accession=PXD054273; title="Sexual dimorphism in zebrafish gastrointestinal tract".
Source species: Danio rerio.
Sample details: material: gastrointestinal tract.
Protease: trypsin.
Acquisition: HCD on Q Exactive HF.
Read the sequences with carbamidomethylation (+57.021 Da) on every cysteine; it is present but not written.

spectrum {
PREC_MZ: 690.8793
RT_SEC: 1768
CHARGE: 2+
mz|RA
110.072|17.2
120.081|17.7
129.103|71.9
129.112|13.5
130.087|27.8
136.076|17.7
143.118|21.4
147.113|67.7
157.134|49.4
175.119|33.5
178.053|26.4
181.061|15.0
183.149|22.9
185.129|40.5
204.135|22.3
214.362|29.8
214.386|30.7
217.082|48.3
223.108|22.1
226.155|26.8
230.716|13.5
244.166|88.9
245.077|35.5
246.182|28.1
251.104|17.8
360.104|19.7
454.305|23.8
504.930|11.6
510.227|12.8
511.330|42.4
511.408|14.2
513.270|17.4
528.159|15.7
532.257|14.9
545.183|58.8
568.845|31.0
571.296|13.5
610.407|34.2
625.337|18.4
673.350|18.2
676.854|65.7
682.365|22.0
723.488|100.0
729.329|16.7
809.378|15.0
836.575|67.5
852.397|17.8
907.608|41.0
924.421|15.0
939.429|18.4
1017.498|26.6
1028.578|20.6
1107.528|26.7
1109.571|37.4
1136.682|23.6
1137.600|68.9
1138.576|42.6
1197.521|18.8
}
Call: DEDNAIIRPLPK, 0.99
Modified residues: none | Molecular formula: C60H101N17O20 | Mass error: +2.3 ppm | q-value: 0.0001 | Protein match: DnaJ homolog subfamily C member 13 isoform X3 (LOC101887092, A0AC58IT53) | Protein's organism: Danio rerio
Labelled peaks:
ion	m/z
y1-H2O	129.103
y1-NH3	130.087
y1	147.113
int. AI-CO	157.134
int. AI	185.129
a2	217.082
y2-H2O	226.155
y2	244.166
b2	245.077
b3	360.104
y4	454.305
y9(2+)	511.330
b5-NH3	528.159
b5	545.183
y10(2+)	568.845
y5	610.407
p-NH3(2+)	682.365
y6	723.488
y7	836.575
y8	907.608
y10	1136.682
b10	1137.600